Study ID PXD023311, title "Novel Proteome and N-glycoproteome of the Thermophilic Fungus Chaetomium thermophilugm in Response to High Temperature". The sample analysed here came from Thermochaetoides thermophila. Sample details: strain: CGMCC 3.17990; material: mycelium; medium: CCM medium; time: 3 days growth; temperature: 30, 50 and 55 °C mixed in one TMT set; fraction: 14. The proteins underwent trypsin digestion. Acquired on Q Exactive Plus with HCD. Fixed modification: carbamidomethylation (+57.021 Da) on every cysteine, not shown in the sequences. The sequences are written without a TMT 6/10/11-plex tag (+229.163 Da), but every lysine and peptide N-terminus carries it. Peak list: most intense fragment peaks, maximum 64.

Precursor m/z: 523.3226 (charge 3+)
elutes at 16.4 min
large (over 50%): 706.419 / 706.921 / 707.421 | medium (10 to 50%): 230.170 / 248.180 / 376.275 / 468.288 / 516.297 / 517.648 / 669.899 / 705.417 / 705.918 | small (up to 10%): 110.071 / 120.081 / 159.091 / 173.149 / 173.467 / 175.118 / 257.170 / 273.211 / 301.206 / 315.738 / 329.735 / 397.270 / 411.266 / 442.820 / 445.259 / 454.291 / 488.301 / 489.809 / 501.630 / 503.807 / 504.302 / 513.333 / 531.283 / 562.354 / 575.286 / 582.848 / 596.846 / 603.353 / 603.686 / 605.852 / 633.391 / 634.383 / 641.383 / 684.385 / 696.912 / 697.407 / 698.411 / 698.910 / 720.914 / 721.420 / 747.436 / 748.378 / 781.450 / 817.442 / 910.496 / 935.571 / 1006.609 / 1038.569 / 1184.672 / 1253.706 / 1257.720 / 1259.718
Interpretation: AKYNAWK (confidence 0.99)
Molecular formula: C66[13C]12H121N14[15N]3O16
Theoretical neutral mass: 1566.9491 Da
Share of listed intensity explained: 21%
Backbone bonds with an ion: 6 of 6
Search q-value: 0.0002
Species: Chaetomium thermophilum
Measured neutral mass: 1566.946 Da
Stretches of unproven order: none
Matched peaks:
* 159.091 = immonium W
* 230.170 = tag ion
* 273.211 = a1
* 301.206 = b1
* 329.735 = b2(2+)
* 376.275 = y1
* 411.266 = b3(2+)
* 468.288 = b4(2+)
* 503.807 = b5(2+)
* 517.648 = prec-NH3(3+)
* 562.354 = y2
* 596.846 = b6(2+)
* 633.391 = y3
* 634.383 = y6(2+)
* 747.436 = y4
* 910.496 = y5
* 935.571 = b4
* 1006.609 = b5